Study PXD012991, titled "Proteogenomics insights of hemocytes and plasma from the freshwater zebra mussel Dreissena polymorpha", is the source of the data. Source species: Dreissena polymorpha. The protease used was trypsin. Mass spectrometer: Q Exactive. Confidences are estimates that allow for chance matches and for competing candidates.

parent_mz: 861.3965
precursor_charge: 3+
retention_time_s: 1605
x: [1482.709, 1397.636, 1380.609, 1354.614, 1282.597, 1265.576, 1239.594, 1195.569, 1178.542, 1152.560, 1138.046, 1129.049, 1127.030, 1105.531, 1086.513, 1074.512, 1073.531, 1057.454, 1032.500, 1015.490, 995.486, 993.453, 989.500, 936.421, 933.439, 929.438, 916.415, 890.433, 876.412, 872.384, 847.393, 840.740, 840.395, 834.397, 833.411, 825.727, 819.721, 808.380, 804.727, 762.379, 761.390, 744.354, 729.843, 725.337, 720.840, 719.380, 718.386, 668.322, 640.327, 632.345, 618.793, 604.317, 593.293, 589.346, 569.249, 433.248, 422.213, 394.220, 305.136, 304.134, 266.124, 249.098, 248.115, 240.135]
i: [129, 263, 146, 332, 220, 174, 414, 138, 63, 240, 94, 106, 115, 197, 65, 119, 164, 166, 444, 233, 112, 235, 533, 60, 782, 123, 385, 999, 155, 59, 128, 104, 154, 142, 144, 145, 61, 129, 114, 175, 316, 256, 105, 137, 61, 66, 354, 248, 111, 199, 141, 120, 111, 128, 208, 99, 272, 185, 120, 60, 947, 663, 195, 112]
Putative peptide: HQGVM[Oxidation]VGMGLKDC[Carbamidomethyl]YVGDEAQSKR as its M+1 isotope [25%]
Observed mass: 2581.168 Da (M+1 peak)
Fragment assignments:
y(8)	890.433
b(2)	266.124
b(2)-NH3	249.098
y(9)	989.500
y(6)	718.386
b(4)	422.213
b(6)	668.322
y(10)	1152.560
b(5)	569.249
b(2)-H2O	248.115
a(4)	394.220
y(7)	833.411
b(7)	725.337
y(5)	589.346
b(3)-H2O	305.136
b(6)-CH4SO	604.317
a(6)	640.327
internal-GVM[Oxidation]	304.134